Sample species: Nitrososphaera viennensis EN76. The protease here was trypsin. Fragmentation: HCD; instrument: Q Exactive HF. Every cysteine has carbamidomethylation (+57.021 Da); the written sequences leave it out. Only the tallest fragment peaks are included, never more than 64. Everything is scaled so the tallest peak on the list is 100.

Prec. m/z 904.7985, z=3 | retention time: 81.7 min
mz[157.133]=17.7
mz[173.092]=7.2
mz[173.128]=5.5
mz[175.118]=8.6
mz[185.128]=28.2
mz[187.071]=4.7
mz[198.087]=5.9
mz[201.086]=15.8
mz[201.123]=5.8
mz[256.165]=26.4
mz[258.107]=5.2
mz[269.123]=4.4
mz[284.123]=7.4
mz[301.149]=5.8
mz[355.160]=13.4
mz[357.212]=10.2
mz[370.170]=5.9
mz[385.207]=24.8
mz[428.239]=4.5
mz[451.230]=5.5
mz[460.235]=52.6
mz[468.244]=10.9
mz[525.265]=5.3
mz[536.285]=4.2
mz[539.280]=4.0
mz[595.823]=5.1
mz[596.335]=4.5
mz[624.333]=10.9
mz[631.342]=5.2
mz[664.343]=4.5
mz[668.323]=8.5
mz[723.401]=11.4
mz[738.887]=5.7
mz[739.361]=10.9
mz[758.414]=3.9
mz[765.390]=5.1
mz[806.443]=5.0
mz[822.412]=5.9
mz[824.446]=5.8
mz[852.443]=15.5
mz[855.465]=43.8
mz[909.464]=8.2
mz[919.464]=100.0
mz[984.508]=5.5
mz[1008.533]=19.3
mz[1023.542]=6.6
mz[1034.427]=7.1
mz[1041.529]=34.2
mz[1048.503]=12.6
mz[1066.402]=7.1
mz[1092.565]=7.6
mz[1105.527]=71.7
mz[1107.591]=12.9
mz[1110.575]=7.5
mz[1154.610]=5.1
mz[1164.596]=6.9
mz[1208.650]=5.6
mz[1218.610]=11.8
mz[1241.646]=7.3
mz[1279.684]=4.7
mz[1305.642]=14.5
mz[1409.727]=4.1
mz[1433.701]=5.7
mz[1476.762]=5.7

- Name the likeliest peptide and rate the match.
  ALAEPGEAIGVVTAQSIGEPGTQM(ox)TLR, probability 99%

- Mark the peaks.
  919.464 y8, 1105.527 y10, 460.235 y8^2, 855.465 y8-CH4SO, 1041.529 y10-CH4SO, 185.128 b2, 256.165 b3, 385.207 b4, 1008.533 b11, 157.133 a2, 201.086 internal-AE, 852.443 b9, 1305.642 y12, 355.160 internal-AEPG, 1107.591 b12, 1048.503 y9, 1218.610 y11, 468.244 internal-PGEAI, 739.361 b8, 357.212 a4, 175.118 y1, 668.323 b7, 909.464 b10, 284.123 internal-EPG, 1241.646 y12-CH4SO, 173.092 internal-TA, 1164.596 y23^2, 822.412 y7, 301.149 internal-TAQ, 824.446 a9, 201.123 internal-VT, 1476.762 b16-H2O, 1433.701 y13, 1208.650 b13, 451.230 y8-H2O^2, 173.128 internal-VT-CO, 984.508 y9-CH4SO, 525.265 internal-PGEAIG, 258.107 internal-GEA, 765.390 y6, 1154.610 y11-CH4SO, 1279.684 b14, 187.071 internal-GE, 428.239 y8-CH4SO^2, 664.343 y5, 536.285 y4, 539.280 b6, 758.414 y7-CH4SO

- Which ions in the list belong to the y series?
  y1, y4, y5, y6, y7, y8, y9, y10, y11, y12, y13 and y23.

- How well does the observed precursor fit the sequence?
  Using the theoretical m/z of 904.8006, one obtains an error of -2.3 ppm.

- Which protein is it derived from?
  Multifunctional fusion protein (rpoA, A0A060HJ87), residues 986 to 1012.

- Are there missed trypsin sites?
  None were missed.